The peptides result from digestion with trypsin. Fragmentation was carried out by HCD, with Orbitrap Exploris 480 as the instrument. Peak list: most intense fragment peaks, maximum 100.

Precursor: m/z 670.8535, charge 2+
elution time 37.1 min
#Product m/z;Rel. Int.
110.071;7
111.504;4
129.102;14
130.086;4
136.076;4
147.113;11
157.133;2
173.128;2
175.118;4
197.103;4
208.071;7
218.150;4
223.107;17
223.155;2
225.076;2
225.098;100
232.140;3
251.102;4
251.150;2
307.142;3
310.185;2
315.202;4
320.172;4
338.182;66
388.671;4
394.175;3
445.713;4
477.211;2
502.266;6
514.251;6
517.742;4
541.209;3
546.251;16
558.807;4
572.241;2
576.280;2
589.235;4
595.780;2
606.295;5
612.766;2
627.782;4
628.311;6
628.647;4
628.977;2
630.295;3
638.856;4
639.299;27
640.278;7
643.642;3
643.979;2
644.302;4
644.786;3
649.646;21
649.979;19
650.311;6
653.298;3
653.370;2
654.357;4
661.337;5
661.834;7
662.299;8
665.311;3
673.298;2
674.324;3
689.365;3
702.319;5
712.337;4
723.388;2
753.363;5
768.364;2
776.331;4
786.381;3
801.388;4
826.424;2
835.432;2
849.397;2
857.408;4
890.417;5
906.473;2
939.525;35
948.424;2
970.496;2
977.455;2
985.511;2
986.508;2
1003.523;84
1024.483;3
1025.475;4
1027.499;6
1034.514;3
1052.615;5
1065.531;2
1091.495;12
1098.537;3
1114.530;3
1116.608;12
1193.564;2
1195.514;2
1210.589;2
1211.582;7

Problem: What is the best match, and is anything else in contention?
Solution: SHIPAM(ox)QQTLAK [very strong, 99%]

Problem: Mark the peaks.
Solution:
imm H: 110.071
y1-H2O: 129.102
y1-NH3: 130.086
y1: 147.113
a2: 197.103
y2: 218.150
internal HI-CO: 223.155
b2: 225.098
internal HI: 251.150
a3: 310.185
b3-H2O: 320.172
b3: 338.182
y9++: 502.266
y10++: 558.807
parent-CH4SO++: 638.856
internal PAM(ox)QQT: 673.298
y7: 835.432
y8: 906.473
y9-CH4SO: 939.525
y9-H2O: 985.511
y9-H2O isotope: 986.508
y9: 1003.523
y10-CH4SO: 1052.615
y10: 1116.608
Probable second peptide in the scan: SYGGSHIVM(ox)SC(cam)K, 2+, precursor 671.30. Ions: b2 251.102, y2 307.142, y3 394.175, y4 541.209, b6 589.235, y5 640.278, b7 702.319, y6 753.363, b8 801.388, y7 890.417, b9 948.424, y8 977.455, y10 1091.495